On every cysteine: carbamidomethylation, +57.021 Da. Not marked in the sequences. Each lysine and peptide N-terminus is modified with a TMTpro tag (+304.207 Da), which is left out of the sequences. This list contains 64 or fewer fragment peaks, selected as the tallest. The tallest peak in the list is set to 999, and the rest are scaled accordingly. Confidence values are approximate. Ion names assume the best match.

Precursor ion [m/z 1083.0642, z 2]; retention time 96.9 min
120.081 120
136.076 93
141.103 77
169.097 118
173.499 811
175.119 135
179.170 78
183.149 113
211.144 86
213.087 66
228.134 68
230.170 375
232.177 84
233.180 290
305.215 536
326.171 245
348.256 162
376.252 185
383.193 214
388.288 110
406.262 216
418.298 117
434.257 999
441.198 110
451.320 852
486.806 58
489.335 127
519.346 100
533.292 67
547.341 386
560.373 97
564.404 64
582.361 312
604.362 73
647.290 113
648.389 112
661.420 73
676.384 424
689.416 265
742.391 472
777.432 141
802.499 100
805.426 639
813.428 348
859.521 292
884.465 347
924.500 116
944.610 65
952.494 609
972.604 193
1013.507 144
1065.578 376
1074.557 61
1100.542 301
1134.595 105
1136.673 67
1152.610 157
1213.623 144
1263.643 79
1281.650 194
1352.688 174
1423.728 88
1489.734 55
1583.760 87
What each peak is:
ion	m/z
y_1+ +K	451.320
y_2+ +M	582.361
y_3+ +C	742.391
y_4+ +A	813.428
y_5+ +A	884.465
y_6+ +E	1013.507
y_7+ +S	1100.542
y_8+ +L	1213.623
y_10+ +EF	1489.734
b_1+ +E	434.257
b_2+ +I	547.341
b_3+ +E	676.384
b_4+ +E	805.426
b_5+ +F	952.494
b_6+ +L	1065.578
b_7+ +S	1152.610
b_8+ +E	1281.650
b_9+ +A	1352.688
b_10+ +A	1423.728
b_11+ +C	1583.760
b_7-H2O+	1134.595
b_8-H2O+	1263.643
a_1+	406.262
a_2+	519.346
a_3+	648.389
a_4+	777.432
a_5+	924.500
F immonium	120.081
tag ion	305.215
Sequences that fit:
* EIEEFLSEAACMK (prob. 0.99)
Mods: only the fixed ones | Calculated monoisotopic mass: 2164.1041 Da | Explained intensity: 62% | Protein match: Tyrosine-protein kinase Mer (Mertk, P57097) | Location: 625-637 | Organism: Rattus norvegicus | Neutral mass: 2164.114 Da | Order taken from the database: none

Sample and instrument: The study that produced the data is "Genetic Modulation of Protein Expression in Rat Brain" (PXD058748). The origin of the sample is Rattus norvegicus. Sample details: material: whole brain. The protein sample was treated with trypsin for digestion. Instrument: Orbitrap Fusion (fragmentation by HCD).